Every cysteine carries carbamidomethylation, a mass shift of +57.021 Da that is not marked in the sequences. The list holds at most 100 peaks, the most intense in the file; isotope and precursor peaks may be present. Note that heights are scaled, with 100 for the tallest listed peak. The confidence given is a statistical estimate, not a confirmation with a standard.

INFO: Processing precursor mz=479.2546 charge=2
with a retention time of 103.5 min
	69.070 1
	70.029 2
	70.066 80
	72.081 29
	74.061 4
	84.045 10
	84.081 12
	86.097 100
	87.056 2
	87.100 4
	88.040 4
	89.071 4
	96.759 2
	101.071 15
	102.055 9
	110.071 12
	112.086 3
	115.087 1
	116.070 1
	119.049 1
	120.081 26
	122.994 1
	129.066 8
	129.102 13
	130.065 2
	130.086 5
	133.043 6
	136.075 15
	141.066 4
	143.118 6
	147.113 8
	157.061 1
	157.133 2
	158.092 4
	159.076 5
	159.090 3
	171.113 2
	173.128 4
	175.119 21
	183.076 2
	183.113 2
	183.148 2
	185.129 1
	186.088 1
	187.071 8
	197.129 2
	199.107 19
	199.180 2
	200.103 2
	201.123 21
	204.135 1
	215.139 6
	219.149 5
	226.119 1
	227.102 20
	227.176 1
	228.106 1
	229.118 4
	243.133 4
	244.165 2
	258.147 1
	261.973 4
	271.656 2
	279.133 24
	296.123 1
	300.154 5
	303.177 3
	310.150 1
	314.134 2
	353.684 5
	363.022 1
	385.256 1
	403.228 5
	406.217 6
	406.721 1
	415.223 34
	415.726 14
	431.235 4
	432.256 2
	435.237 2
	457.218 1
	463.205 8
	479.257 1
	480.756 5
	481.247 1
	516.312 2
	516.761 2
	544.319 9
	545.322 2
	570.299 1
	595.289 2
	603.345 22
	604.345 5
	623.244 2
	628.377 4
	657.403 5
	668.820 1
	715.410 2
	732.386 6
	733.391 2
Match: GAPESILDR, probability 99%
Calculated mass: 956.4927 Da
Explained intensity: 58%
Cleavages seen: 6 of 8
Order not shown by the fragments: G1-A2, L7-D8
Fragment ions:
* 86.097 = L/I immonium
* 70.066 = P immonium
* 415.223 = y7++
* 603.345 = y5+
* 175.119 = y1+
* 201.123 = internal SI
* 227.102 = internal PE
* 199.107 = internal PE-CO
* 101.071 = a2+
* 415.726 = y7++ 13C
* 84.045 = E-H2O immonium
* 102.055 = E immonium
* 129.066 = b2+
* 732.386 = y6+
* 406.217 = y7-H2O++
* 604.345 = y5+ 13C
* 403.228 = y3+
* 87.100 = L/I immonium 13C
* 229.118 = internal LD
* 173.128 = internal SI-CO
* 158.092 = y1-NH3+
* 88.040 = D immonium
* 112.086 = R-NH3 immonium
* 314.134 = internal PES
* 733.391 = y6+ 13C
* 183.113 = internal SI-H2O
* 199.180 = internal IL-CO
* 516.312 = y4+
* 296.123 = internal PES-H2O
* 227.176 = internal IL
* 228.106 = internal PE 13C
* 406.721 = y7-H2O++ 13C
* 226.119 = b3+

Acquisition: The biological material was derived from Trichoplax sp. H2. Conditions of this sample: material: whole animals. Peptides were generated by digestion with trypsin. Fragment spectra were generated by HCD and measured on Q Exactive.